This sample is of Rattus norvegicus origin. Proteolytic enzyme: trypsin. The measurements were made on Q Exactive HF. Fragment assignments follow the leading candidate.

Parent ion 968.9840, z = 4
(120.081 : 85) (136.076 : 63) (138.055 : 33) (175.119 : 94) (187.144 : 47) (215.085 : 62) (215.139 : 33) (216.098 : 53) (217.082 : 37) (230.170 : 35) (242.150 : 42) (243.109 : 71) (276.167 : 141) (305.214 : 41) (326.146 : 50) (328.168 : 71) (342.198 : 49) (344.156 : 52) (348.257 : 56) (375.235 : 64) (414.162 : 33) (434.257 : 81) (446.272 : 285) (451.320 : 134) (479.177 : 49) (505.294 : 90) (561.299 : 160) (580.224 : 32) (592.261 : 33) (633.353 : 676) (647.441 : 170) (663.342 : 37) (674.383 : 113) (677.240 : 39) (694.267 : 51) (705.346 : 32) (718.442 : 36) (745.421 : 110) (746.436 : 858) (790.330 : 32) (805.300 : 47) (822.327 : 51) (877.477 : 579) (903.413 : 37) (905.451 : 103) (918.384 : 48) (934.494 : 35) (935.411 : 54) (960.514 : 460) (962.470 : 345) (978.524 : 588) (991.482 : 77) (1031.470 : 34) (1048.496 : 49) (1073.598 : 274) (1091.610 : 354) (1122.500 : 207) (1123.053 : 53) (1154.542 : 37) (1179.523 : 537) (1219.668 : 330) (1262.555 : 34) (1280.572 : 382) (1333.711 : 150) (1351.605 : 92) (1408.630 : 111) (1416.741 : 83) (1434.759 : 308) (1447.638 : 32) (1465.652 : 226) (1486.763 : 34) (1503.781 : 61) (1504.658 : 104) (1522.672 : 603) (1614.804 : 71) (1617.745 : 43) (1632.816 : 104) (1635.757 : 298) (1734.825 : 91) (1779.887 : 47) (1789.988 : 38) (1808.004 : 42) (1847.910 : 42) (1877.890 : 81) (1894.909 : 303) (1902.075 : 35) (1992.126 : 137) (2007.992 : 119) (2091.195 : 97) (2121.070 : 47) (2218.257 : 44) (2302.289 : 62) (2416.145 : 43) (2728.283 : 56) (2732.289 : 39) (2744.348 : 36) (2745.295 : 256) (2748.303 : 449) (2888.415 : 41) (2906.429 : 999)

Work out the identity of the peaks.
120.081: imm F
175.119: y1
187.144: int. TL-CO
215.139: int. TL
216.098: int. NT
217.082: int. SE
242.150: int. QL
243.109: int. QN
276.167: y2
305.214: intact tag
326.146: int. QNT-H2O
344.156: int. QNT
375.235: y3
434.257: b1
446.272: y4
479.177: int. SEFD
505.294: b2
561.299: y5
633.353: b3
674.383: y6
718.442: a4
745.421: y7
746.436: b4
877.477: b5
905.451: y8
960.514: b6-H2O
962.470: y9
978.524: b6
1073.598: b7-H2O
1091.610: b7
1122.500: y10
1179.523: y11
1219.668: b8
1262.555: y12-H2O
1280.572: y12
1333.711: b9
1351.605: y13
1408.630: y14
1416.741: b10-H2O
1434.759: b10
1447.638: y15-H2O
1465.652: y15
1503.781: b11-H2O
1504.658: y16-H2O
1522.672: y16
1617.745: y17-H2O
1632.816: b12-H2O
1635.757: y17
1734.825: y18
1779.887: b13-H2O
1847.910: y19
1894.909: b14-H2O
2007.992: b15-H2O
2121.070: b16-H2O

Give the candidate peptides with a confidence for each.
[TMTpro]-EAQLMTLQNTSEFDILVIGGGATGC[Carbamidomethyl]GC[Carbamidomethyl]ALDAVTR
Chance of being right: 99%

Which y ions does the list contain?
y1, y2, y3, y4, y5, y6, y7, y8, y9, y10, y11, y12, y13, y14, y15, y16, y17, y18 and y19.